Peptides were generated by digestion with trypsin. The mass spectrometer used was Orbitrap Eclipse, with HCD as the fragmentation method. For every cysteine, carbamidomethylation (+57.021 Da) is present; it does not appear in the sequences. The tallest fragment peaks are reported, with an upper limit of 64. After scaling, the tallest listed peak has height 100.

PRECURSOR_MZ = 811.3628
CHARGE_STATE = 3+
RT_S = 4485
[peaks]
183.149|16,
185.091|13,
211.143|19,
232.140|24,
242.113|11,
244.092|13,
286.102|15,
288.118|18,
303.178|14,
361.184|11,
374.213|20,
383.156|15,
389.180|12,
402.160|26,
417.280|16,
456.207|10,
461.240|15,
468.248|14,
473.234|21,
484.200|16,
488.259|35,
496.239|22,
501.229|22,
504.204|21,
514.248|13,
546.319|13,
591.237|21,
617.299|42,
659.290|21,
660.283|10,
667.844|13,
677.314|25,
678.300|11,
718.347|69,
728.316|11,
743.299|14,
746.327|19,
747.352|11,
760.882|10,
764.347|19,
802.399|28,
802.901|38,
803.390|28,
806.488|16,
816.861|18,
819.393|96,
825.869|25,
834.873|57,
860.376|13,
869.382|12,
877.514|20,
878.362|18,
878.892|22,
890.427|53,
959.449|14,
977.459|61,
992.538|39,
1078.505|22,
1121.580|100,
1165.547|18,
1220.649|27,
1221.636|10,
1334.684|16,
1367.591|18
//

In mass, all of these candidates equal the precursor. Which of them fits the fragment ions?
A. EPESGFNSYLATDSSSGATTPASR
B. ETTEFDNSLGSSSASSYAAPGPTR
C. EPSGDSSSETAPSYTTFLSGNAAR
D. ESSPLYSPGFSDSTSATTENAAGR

The peptide is ESSPLYSPGFSDSTSATTENAAGR (D). For the b and y ions, the match counts are 0 for A, 0 for B, 1 for C and 16 for D.

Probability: 99%
Annotated peaks: y8 819.393; y7 718.347; y10 977.459; y17++ 834.873; y9 890.427; y6 617.299; y5 488.259; y17-H2O++ 825.869; b6 677.314; y2 232.140; y11 1078.505; b5-H2O 496.239; int PGFSD 504.204; int PGFSDS 591.237; y4 374.213; b7-H2O 746.327; int PL 211.143; b7 764.347; y12 1165.547; y14 1367.591; int PL-CO 183.149; b4-H2O 383.156; int SPLY 461.240; b3-H2O 286.102; y3 303.178; y10-H2O 959.449; int EN 244.092; int SP 185.091; b5 514.248; y18-H2O++ 869.382; int SPGF 389.180; int SPG 242.113